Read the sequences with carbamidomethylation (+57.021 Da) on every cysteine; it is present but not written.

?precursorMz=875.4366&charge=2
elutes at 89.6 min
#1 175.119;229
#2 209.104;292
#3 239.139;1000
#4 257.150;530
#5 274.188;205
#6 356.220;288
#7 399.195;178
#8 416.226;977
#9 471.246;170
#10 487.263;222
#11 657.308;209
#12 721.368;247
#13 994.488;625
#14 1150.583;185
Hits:
* (+42.01)-TIVDEGVSSVYAAPGSR [99%]
Formula: C75H120N20O28; Theoretical neutral mass: 1748.8581 Da; Error: +0.3 ppm; Share of listed intensity explained: 91%; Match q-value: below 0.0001; Measured neutral mass: 1748.859 Da; Order not fixed by the main ion series: T1-I2, S8-V10, Y11-A12, P14-S16
What each peak is: 175.12 = y(1) +R, 416.23 = y(4) +PGS, 487.26 = y(5) +A, 721.37 = y(7) +YA, 994.49 = y(10) +SSV, 1150.58 = y(12) +GV, 257.15 = b(2) +(+42.01)-TI, 356.22 = b(3) +V, 471.25 = b(4) +D, 657.31 = b(6) +EG, 399.20 = y(4)-NH3, 239.14 = b(2)-H2O

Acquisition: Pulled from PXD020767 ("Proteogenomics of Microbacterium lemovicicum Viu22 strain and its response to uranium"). The analysed material came from Microbacterium sp. LEw-1055. Sample conditions: strain: Viu22. Cleaved with trypsin. These spectra were measured on Q Exactive HF.